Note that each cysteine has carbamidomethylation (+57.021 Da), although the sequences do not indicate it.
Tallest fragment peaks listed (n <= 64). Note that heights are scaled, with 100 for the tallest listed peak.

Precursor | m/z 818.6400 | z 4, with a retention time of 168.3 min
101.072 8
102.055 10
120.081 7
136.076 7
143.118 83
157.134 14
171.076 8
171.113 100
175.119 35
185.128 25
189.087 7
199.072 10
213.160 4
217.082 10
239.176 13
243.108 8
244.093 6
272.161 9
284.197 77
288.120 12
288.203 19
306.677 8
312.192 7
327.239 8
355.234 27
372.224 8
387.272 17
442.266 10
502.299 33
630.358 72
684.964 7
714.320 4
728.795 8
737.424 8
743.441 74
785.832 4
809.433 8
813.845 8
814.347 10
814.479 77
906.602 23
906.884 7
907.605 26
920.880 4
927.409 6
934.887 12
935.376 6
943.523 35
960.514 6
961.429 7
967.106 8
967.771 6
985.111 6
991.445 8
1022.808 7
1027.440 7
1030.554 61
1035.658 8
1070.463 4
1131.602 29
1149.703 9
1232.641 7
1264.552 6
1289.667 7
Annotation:
- 171.113: b2
- 143.118: a2
- 814.479: y7
- 284.197: b3
- 743.441: y6
- 630.358: y5
- 1030.554: y9
- 943.523: y8
- 175.119: y1
- 502.299: y4
- 1131.602: y10
- 355.234: b4
- 185.128: internal LA
- 288.203: y2
- 387.272: y3
- 157.134: internal LA-CO
- 288.120: internal SEA
- 814.347: b15^2+ iso1
- 442.266: b5
- 102.055: E immonium
- 217.082: internal SE
- 199.072: internal SE-H2O
- 272.161: internal LAS
- 101.072: Q immonium
- 243.108: internal GGQ
- 327.239: a4
- 991.445: b19^2+
- 171.076: internal TS-H2O
- 372.224: y6^2+
- 813.845: b15^2+
- 306.677: y5-H2O^2+
- 1289.667: y12
- 1232.641: y11
- 189.087: internal TS
- 1264.552: b25^2+
- 927.409: b18^2+
- 244.093: internal NE
- 213.160: internal VL
Candidate: AVLASMDNENMHTPDIGGQGTTSEAIQDVIR isolated at M+1
Posterior probability: 90%
Modifications: none
Chemical formula: C134H220N40O51S2
Theoretical neutral mass: 3269.5293 Da
Intensity explained: 81%
Bond coverage: 18 of 30
Protein match: Isocitrate dehydrogenase [NAD] subunit gamma, mitochondrial (IDH3G, P51553)
Residues: 351-381
Species: Homo sapiens
Neutral mass: 3270.531 Da (M+1 peak)
Stretches of unproven order: A1-V2, M6-D15, I16-G18

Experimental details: The sample was obtained from Homo sapiens. Experimental condition: material: cells; strain: 143B.TK- and its rho0 derivative (mixed); method: SILAC labelling, Q Exactive; silac mix: rho0 cells versus parental 143B.TK- cells. The peptides result from digestion with trypsin. Acquired with HCD fragmentation.